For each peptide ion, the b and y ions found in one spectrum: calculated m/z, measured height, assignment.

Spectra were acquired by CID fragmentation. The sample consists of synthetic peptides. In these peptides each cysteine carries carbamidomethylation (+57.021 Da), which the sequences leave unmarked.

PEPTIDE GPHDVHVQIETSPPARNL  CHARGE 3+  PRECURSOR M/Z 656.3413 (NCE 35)
237.145(11) <y4++>
246.145(9) <y2>
285.672(30) <y5++>
292.140(13) <b3>
322.151(9) <b6++>
334.198(260) <y6++>
377.714(30) <y7++>
402.246(27) <y3>
407.167(62) <b4>
428.238(31) <y8++>
435.714(175) <b8++>
473.283(32) <y4>
492.257(284) <b9++>
506.236(34) <b5>
549.301(55) <y10++>
556.778(584) <b10++>
570.336(261) <y5>
607.302(496) <b11++>
613.330(156) <y11++>
643.295(168) <b6>
650.818(55) <b12++>
667.389(999) <y6>
699.344(86) <b13++>
731.394(26) <y13++>
742.363(102) <b7>
754.421(279) <y7>
780.928(86) <y14++>
783.389(31) <b15++>
838.442(70) <y15++>
855.468(283) <y8>
861.440(101) <b16++>
870.422(71) <b8>
906.971(47) <y16++>
918.461(158) <b17++>
955.498(11) <y17++>
983.506(68) <b9>
984.511(185) <y9>
1097.595(94) <y10>
1112.548(64) <b10>
1213.596(25) <b11>
1225.654(10) <y11>
1300.628(50) <b12>
1324.722(2) <y12>
1560.849(2) <y14>

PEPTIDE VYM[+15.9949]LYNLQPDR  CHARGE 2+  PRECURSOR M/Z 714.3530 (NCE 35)
263.139(13) <b2>
290.146(10) <y2>
387.199(999) <y3>
410.174(96) <b3>
453.227(3) <y7++>
509.769(1) <y8++>
515.257(466) <y4>
523.258(75) <b4>
583.287(176) <y9++>
628.341(154) <y5>
664.819(57) <y10++>
686.322(190) <b5>
742.384(308) <y6>
800.365(97) <b6>
905.448(245) <y7>
913.449(338) <b7>
1018.532(191) <y8>
1041.507(600) <b8>
1138.560(8) <b9>
1165.567(74) <y9>
1253.587(22) <b10>
1328.630(1) <y10>

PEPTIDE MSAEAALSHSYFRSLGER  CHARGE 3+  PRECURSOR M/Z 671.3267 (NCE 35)
219.080(56) <b2>
290.117(44) <b3>
304.162(12) <y2>
359.204(45) <y6++>
361.183(41) <y3>
419.159(55) <b4>
432.738(25) <y7++>
449.708(37) <b9++>
474.267(54) <y4>
490.197(64) <b5>
493.224(56) <b10++>
514.270(79) <y8++>
557.786(380) <y9++>
561.234(97) <b6>
561.299(97) <y5>
626.315(327) <y10++>
648.290(198) <b12++>
674.318(2) <b7>
717.400(45) <y6>
726.340(608) <b13++>
726.373(608) <y12++>
761.892(872) <y13++>
769.856(118) <b14++>
797.410(979) <y14++>
826.398(68) <b15++>
861.932(672) <y15++>
864.469(81) <y7>
897.450(999) <y16++>
898.409(149) <b9>
919.431(167) <b17++>
940.966(886) <y17++>
985.441(36) <b10>
1027.532(26) <y8>
1114.564(87) <y9>
1295.573(3) <b12>
1338.655(2) <y11>
1538.706(2) <b14>

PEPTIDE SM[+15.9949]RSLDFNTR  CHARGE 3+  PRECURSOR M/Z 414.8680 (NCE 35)
138.587(2) <y2++>
175.119(35) <y1>
195.608(23) <y3++>
196.092(23) <b3++>
235.075(175) <b2>
239.608(74) <b4++>
269.143(371) <y4++>
276.167(279) <y2>
296.150(360) <b5++>
326.656(218) <y5++>
353.663(999) <b6++>
383.198(36) <y6++>
390.210(984) <y3>
391.176(324) <b3>
426.714(10) <y7++>
427.197(197) <b7++>
478.208(127) <b4>
484.219(66) <b8++>
504.765(296) <y8++>
534.743(22) <b9++>
537.278(967) <y4>
578.282(154) <y9++>
591.292(313) <b5>
652.305(806) <y5>
706.319(311) <b6>
765.389(21) <y6>
852.421(3) <y7>
853.387(27) <b7>

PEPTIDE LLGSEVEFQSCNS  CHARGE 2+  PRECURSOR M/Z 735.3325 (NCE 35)
220.093(41) <y2>
227.175(11) <b2>
284.197(11) <b3>
371.229(24) <b4>
380.123(76) <y3>
467.155(580) <y4>
500.271(103) <b5>
595.214(452) <y5>
599.340(527) <b6>
728.383(165) <b7>
742.282(167) <y6>
871.325(623) <y7>
875.451(502) <b8>
970.393(143) <y8>
1003.509(999) <b9>
1090.542(141) <b10>
1099.436(32) <y9>
1186.468(22) <y10>
1243.490(11) <y11>
1250.572(174) <b11>
1364.615(2) <b12>

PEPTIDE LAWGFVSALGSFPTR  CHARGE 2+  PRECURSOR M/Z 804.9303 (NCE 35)
276.167(11) <y2>
371.208(30) <b3>
373.219(343) <y3>
389.216(32) <y7++>
428.229(53) <b4>
468.251(5) <y9++>
520.288(433) <y4>
575.298(133) <b5>
591.319(6) <y11++>
607.320(382) <y5>
619.830(6) <y12++>
664.341(999) <y6>
674.366(260) <b6>
712.870(417) <y13++>
748.388(37) <y14++>
761.398(99) <b7>
777.425(412) <y7>
832.435(149) <b8>
848.462(230) <y8>
935.495(636) <y9>
945.519(446) <b9>
1002.541(184) <b10>
1034.563(293) <y10>
1089.573(168) <b11>
1181.631(101) <y11>
1236.641(114) <b12>
1238.653(131) <y12>
1333.694(5) <b13>
1424.732(16) <y13>
1434.742(13) <b14>
1495.769(1) <y14>

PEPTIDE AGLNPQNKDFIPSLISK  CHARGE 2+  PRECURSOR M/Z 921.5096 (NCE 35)
347.229(90) <y3>
356.193(59) <b4>
412.225(75) <b8++>
453.246(22) <b5>
460.313(37) <y4>
510.292(16) <y9++>
543.272(29) <b10++>
547.345(77) <y5>
574.340(37) <y10++>
581.304(77) <b6>
599.814(14) <b11++>
631.361(51) <y11++>
644.398(887) <y6>
648.341(22) <b12++>
691.857(110) <b13++>
695.347(67) <b7>
695.390(67) <y12++>
743.917(643) <y13++>
748.399(147) <b14++>
757.482(188) <y7>
800.938(557) <y14++>
804.941(116) <b15++>
823.442(113) <b8>
848.457(223) <b16++>
857.480(748) <y15++>
885.991(690) <y16++>
904.550(574) <y8>
938.469(120) <b9>
1019.577(191) <y9>
1085.537(211) <b10>
1147.672(244) <y10>
1198.621(999) <b11>
1261.715(147) <y11>
1295.674(96) <b12>
1389.774(30) <y12>
1486.826(203) <y13>
1495.790(83) <b14>
1600.869(35) <y14>
1608.874(126) <b15>
1695.906(33) <b16>
1713.953(30) <y15>

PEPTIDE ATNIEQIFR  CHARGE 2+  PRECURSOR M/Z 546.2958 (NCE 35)
173.092(32) <b2>
175.119(69) <y1>
282.169(1) <y4++>
287.135(145) <b3>
322.187(360) <y2>
400.219(308) <b4>
403.232(4) <y6++>
435.271(145) <y3>
460.253(334) <y7++>
529.262(165) <b5>
563.330(276) <y4>
657.320(75) <b6>
692.373(999) <y5>
770.404(204) <b7>
805.457(196) <y6>
917.473(114) <b8>
919.500(270) <y7>
1020.547(1) <y8>

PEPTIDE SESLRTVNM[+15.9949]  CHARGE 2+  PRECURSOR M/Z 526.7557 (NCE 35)
166.053(134) <y1>
217.082(294) <b2>
280.096(620) <y2>
287.153(7) <b5++>
304.114(94) <b3>
318.660(1) <y5++>
375.202(2) <y6++>
379.165(74) <y3>
387.211(15) <b7++>
417.198(48) <b4>
418.718(324) <y7++>
480.212(182) <y4>
483.240(28) <y8++>
573.299(245) <b5>
636.313(357) <y5>
674.347(123) <b6>
749.397(130) <y6>
773.415(999) <b7>
836.429(788) <y7>
887.458(500) <b8>